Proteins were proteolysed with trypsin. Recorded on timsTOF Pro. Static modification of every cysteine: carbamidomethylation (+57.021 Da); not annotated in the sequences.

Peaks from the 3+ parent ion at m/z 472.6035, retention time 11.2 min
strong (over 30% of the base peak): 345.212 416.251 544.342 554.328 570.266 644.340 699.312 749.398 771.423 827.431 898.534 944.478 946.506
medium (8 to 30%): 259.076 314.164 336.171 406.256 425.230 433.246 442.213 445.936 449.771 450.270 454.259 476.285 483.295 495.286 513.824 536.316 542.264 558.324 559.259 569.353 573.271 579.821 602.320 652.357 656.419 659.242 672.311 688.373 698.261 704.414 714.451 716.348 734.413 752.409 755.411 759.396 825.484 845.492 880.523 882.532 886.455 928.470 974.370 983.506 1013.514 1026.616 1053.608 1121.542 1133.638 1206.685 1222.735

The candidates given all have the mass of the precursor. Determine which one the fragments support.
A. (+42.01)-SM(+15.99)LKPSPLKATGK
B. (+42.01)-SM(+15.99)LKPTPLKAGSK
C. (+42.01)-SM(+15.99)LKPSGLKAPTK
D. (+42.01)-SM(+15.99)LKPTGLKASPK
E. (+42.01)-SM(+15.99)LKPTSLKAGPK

Answer: C

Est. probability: 99%
Fragment ions:
- 259.076: b2-H2O
- 345.212: y3
- 416.251: y4
- 449.771: y9(2+)
- 513.824: y10(2+)
- 544.342: y5
- 714.451: y7
- 880.523: y9-H2O
- 898.534: y9
- 983.506: b9-NH3
- 1026.616: y10